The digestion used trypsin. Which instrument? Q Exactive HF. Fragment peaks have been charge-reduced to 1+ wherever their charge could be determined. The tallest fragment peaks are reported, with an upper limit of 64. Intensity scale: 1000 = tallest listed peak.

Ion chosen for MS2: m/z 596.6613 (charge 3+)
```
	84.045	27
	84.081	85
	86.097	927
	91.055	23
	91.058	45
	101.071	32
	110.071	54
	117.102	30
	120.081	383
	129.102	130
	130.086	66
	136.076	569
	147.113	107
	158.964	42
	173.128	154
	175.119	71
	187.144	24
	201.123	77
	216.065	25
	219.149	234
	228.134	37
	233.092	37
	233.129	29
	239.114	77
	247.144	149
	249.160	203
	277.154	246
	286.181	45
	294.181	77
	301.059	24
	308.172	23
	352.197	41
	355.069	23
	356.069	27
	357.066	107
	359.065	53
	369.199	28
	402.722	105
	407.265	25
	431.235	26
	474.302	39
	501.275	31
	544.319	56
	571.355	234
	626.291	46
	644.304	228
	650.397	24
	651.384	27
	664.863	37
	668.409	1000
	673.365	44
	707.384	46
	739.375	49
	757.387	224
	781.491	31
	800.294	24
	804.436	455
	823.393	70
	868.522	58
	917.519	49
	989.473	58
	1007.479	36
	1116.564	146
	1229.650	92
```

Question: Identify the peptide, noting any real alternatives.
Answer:
#1 HTIYELYSLPPSVIR	very high, 99%

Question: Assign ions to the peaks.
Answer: immonium E-H2O at 84.045, immonium L/I at 86.097, immonium H at 110.071, immonium Y at 136.076, SL-CO internal at 173.128, y_1 at 175.119, SL internal at 201.123, b_2 at 239.114, IY-CO internal at 249.160, IY internal at 277.154, y_5²⁺ at 286.181, b_3 at 352.197, y_4 at 474.302, y_5 at 571.355, b_5-H2O at 626.291, b_5 at 644.304, y_6-H2O at 650.397, y_6-NH3 at 651.384, y_6 at 668.409, b_6-H2O at 739.375, b_6 at 757.387, y_7 at 781.491, y_8 at 868.522, b_8-H2O at 989.473, b_8 at 1007.479

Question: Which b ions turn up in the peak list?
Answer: b2, b3, b5, b6 and b8.

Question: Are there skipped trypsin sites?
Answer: No missed cleavages.